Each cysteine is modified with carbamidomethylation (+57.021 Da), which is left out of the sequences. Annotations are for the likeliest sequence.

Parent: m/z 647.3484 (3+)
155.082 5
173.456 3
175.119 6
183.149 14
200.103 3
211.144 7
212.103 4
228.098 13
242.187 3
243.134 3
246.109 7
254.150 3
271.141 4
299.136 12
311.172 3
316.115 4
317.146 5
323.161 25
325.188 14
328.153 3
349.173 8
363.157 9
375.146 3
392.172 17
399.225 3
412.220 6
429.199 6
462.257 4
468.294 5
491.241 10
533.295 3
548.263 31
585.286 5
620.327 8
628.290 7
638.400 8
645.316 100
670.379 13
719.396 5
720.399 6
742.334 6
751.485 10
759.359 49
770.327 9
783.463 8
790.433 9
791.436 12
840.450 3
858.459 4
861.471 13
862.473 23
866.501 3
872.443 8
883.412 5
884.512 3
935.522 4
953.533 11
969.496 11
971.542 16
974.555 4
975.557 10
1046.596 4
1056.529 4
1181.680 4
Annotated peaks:
155.08,int(PG)
175.12,y1
183.15,int(PI-CO)
211.14,int(PI)
212.10,int(NP)
242.19,b2
243.13,int(LE)
254.15,int(PGV)
311.17,int(PGVG)
316.12,int(EGE)
323.16,y6^2
325.19,int(PIN)
375.15,y3-NH3
392.17,y3
399.23,int(ITSP)
412.22,int(SPIN)
429.20,int(LEGE)
491.24,y4
548.26,y5
628.29,y6-NH3
645.32,y6
670.38,b6
742.33,y7-NH3
759.36,y7
783.46,b7
866.50,b8-H2O
872.44,y8
884.51,b8
953.53,b9-H2O
969.50,y9
971.54,b9
1056.53,y10
1181.68,b11
ID: IKLEGEITSPINPGVGCR [99%]
Mass error: +1.9 ppm
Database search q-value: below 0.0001
Protein: ABC transporter, ATP-binding protein (oppF4, D5RBU9)
Precursor neutral mass: 1939.023 Da
Residues the ladder does not order: I1-K2, L3-E6, G16-C17
Likely also present: SGTALAAVSALSDK, charge 2, m/z 645.85; its peaks: b3 246.11, b4 317.15, y3 349.17, y4 462.26, y5 533.30, y6 620.33, y7 719.40, y8 790.43, y9 861.47, y10 974.56

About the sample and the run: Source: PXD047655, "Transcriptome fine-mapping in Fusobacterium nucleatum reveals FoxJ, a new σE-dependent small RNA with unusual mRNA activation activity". Biological source: Fusobacterium nucleatum subsp. nucleatum ATCC 23726. The sample: strain: ATCC 23726; material: cells; genome: NZ_CP028109.1. The proteins were cleaved with trypsin. Measured on Orbitrap Fusion (HCD).